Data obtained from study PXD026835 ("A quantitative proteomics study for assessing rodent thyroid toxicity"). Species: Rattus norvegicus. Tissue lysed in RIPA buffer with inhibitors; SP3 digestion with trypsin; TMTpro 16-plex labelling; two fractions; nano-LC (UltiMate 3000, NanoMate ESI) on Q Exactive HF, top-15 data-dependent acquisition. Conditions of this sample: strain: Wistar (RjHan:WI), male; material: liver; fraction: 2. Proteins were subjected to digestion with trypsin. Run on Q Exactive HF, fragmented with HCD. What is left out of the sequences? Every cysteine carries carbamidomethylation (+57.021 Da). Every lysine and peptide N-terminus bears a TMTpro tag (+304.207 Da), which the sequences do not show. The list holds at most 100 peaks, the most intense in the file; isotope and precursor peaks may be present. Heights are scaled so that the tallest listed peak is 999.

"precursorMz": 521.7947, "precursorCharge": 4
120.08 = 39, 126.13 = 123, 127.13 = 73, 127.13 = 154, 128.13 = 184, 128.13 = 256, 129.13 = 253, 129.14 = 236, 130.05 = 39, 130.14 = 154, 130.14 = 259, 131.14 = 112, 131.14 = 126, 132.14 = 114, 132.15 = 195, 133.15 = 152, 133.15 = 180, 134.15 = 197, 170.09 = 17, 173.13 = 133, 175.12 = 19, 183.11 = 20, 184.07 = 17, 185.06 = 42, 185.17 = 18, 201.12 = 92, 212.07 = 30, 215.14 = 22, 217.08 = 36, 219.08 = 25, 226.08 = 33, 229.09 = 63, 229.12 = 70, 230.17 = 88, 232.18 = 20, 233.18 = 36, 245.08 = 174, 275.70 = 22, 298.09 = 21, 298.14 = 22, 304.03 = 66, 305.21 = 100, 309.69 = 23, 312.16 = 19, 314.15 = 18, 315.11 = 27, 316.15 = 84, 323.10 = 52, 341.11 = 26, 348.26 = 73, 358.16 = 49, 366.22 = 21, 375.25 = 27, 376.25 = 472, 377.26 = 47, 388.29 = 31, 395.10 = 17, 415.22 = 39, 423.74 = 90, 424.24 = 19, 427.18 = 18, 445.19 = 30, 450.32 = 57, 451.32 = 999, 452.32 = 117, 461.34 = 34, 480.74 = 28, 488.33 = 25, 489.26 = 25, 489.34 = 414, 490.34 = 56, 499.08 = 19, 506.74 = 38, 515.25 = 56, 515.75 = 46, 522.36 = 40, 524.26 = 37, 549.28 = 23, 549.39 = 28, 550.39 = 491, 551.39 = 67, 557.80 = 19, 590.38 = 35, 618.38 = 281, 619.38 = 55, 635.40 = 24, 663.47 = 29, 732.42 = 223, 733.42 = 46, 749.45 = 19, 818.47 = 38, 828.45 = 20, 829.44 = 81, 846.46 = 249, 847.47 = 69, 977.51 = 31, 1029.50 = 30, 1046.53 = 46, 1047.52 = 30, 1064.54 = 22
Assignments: y1 +K at 451.32 | y2 +V at 550.39 | y2^2 at 275.70 | y3 +I at 663.47 | b1 +A at 376.25 | b2 +L at 489.34 | b3 +E at 618.38 | b4 +N at 732.42 | b5 +N at 846.46 | b6 +M at 977.51 | b7 +S at 1064.54 | b5-H2O at 828.45 | b5-NH3 at 829.44 | b7-H2O at 1046.53 | b7-NH3 at 1047.52 | a1 at 348.26 | a2 at 461.34 | a3 at 590.38 | a5 at 818.47 | internal SL-CO at 173.13 | internal SL-H2O at 183.11 | internal SL at 201.12 | internal DE-CO at 217.08 | internal MS at 219.08 | internal NN at 229.09 | internal LD at 229.12 | internal DE at 245.08 | internal SLD-H2O at 298.14 | internal SLD at 316.15 | internal LDE at 358.16 | internal SLDE at 445.19 | whole tag at 305.21 | reporter ion at 126.13 | reporter ion at 127.13 | reporter ion at 127.13 | reporter ion at 128.13 | reporter ion at 128.13 | reporter ion at 129.13 | reporter ion at 129.14 | reporter ion at 130.14 | reporter ion at 130.14 | reporter ion at 131.14 | reporter ion at 131.14 | reporter ion at 132.14 | reporter ion at 132.15 | reporter ion at 133.15 | reporter ion at 133.15 | reporter ion at 134.15 | b1 13C at 377.26 | y1 13C at 452.32 | b2 13C at 490.34 | y2 13C at 551.39 | b3 13C at 619.38 | b4 13C at 733.42 | b5 13C at 847.47
Interpretation: ALENNMSLDEIVK (very strong, 99%)
Elemental formula: C78[13C]14H156N18[15N]4O29S
Calculated monoisotopic mass: 2083.1480 Da
Error: +0.8 ppm
Explained intensity: 84%
Bond coverage: 10 of 12
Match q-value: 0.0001
Protein match: Carbamoyl-phosphate synthase [ammonia], mitochondrial (Cps1, P07756)
Observed mass: 2083.150 Da
Residues whose order the peaks leave open: L8-E10